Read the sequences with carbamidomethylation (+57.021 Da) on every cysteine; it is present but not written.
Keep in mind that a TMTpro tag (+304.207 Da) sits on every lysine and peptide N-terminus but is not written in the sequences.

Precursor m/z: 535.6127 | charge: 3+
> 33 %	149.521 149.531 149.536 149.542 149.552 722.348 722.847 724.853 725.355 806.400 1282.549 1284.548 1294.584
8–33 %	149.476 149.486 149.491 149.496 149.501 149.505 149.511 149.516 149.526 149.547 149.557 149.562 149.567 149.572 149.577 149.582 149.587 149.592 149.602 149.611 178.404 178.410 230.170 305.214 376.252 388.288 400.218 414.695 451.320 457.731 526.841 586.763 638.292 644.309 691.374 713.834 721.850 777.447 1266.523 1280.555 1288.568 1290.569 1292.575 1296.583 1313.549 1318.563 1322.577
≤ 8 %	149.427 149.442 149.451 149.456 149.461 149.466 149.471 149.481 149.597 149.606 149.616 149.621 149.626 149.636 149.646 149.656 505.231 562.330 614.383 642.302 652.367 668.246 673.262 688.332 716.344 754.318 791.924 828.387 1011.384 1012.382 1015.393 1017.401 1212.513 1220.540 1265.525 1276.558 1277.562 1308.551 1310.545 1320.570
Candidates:
  AWEDYYK and a sodium ion in place of a proton (+21.982 Da), position not fixed by the fragments 0.40
Observed mass: 1603.816 Da
Annotation:
y1+	451.320
y3+	777.447
y4++	457.731
whole tag	305.214
b3+	691.374
b1+	376.252
y2+	614.383
b4+	828.387
b2+	562.330

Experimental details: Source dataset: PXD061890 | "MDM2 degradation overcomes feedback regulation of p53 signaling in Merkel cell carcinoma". The sample was prepared from Homo sapiens. Enzymatic digestion was performed using trypsin. Note that the data were acquired on Orbitrap Fusion Lumos with HCD fragmentation.